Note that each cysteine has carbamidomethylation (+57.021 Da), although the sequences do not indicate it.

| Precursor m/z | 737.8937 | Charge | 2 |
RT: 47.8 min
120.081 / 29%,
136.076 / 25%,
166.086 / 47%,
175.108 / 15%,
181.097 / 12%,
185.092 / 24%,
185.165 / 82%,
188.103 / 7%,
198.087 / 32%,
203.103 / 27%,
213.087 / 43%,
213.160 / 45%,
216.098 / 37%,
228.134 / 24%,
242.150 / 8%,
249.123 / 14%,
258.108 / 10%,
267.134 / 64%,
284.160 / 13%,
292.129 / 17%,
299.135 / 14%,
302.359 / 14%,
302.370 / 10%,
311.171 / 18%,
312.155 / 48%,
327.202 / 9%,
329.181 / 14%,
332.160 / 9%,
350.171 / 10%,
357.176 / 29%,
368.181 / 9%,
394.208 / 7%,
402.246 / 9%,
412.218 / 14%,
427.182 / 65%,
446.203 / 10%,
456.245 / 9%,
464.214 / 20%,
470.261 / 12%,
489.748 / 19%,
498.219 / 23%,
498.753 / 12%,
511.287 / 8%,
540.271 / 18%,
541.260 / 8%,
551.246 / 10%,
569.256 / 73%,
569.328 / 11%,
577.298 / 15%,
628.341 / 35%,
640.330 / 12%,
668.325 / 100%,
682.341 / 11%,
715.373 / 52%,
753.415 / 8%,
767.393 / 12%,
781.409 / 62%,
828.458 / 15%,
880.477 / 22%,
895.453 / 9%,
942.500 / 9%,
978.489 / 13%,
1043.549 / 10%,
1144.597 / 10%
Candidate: VLPDVDAAVINTTF, probability 90%
Modified residues: none
Calculated mass: 1473.7715 Da
Precursor mass error: +0.9 ppm
Order taken from the database: V1-L2, P3-A8, I10-N11
Peak assignments: {"a2": 185.17, "internal-PDVDAA": 569.26, "internal-PDVD": 427.18, "y2": 267.13, "b8": 781.41, "internal-PDV": 312.16, "y1": 166.09, "b2": 213.16, "F immonium": 120.08, "internal-VDAA": 357.18, "internal-PDVDA": 498.22, "b9": 880.48, "y4-H2O": 464.21, "internal-INT-H2O": 311.17, "y5-H2O": 577.30, "internal-INT": 329.18, "y2-H2O": 249.12, "internal-DAA": 258.11, "y3-H2O": 350.17, "internal-VIN": 327.20, "y3": 368.18, "a8": 753.42, "internal-AAV": 242.15}

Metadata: Species sampled: Legionella pneumophila. The study asks how transmembrane-domain effectors of Legionella pneumophila are secreted by the type IVb (Dot/Icm) secretion system. Bacterial crude membranes were separated on a sucrose density gradient into 12 fractions, and fractions were analysed by in-gel digestion and LC-MS/MS to profile effector localisation. Some inner membrane samples were urea-extracted before analysis. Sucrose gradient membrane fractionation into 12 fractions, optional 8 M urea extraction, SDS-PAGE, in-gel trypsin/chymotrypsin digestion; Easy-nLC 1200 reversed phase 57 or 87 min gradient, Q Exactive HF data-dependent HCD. Proteins were digested with trypsin. Fragmentation | HCD.